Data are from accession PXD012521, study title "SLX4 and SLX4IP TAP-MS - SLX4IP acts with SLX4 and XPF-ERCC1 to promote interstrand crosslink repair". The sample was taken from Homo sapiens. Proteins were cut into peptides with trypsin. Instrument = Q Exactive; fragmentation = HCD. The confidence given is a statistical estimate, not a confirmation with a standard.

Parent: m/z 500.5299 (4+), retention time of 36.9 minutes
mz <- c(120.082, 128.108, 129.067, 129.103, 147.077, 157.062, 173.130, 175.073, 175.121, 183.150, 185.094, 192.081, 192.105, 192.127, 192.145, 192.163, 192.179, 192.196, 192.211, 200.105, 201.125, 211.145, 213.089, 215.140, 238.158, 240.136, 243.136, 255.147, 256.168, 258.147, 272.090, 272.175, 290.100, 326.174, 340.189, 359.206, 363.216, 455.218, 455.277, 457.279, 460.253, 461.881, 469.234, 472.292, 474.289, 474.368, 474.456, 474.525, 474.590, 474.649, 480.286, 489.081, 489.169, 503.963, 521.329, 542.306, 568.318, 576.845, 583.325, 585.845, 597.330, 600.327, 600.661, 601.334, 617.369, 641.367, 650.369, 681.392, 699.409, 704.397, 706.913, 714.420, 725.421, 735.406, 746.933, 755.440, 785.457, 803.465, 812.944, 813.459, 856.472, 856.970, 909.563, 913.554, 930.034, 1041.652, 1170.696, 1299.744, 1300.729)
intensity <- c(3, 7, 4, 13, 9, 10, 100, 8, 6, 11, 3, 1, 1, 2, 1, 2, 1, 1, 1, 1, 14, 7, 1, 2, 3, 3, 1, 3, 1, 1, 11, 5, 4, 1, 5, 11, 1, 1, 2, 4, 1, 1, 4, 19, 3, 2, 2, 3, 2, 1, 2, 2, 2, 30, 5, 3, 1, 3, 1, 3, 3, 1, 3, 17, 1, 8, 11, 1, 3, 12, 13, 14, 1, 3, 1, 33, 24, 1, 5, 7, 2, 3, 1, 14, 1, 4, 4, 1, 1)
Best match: SISSDPLEEKKALEISPR
Est. probability: 99%
Modified residues: none
Formula: C86H147N23O31
Monoisotopic mass: 1998.0633 Da
Mass error: +13.6 ppm
Share of listed intensity explained: 81%
Backbone bonds with an ion: 16 of 17
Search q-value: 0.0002
Protein: Structure-specific endonuclease subunit SLX4 (SLX4, Q8IY92)
Position in protein: 1170-1187
Taxon: Homo sapiens
Precursor neutral mass: 1998.090 Da
Fragment ions: 173.130: a2 | 755.440: y13++ | 503.963: y13+++ | 785.457: y7 | 472.292: y4 | 601.334: y5 | 201.125: b2 | 714.420: y6 | 913.554: y8 | 706.913: y12++ | 359.206: y3 | 272.090: int SSD-H2O | 183.150: int PL-CO | 650.369: y11++ | 157.062: int SS-H2O | 147.077: int SS-CO | 641.367: y11-H2O++ | 175.073: int SS | 211.145: int PL | 175.121: y1 | 521.329: y9++ | 340.189: int PLE | 272.175: y2 | 457.279: y8++ | 1170.696: y10 | 469.234: int PLEE | 290.100: int SSD | 1041.652: y9 | 542.306: y14+++ | 585.845: y10++ | 240.136: int EK-H2O | 185.094: int SP | 576.845: y10-H2O++ | 597.330: int PLEEK | 255.147: y2-NH3 | 600.661: y16+++ isotope | 856.970: y15++ isotope | 856.472: y15++ | 215.140: int LE-CO | 725.421: int PLEEKK | 746.933: y13-NH3++ | 1299.744: y11 | 583.325: y5-H2O | 243.136: int LE | 600.327: y16+++ | 326.174: int DPL | 213.089: int DP | 455.218: int DPLE | 258.147: int EK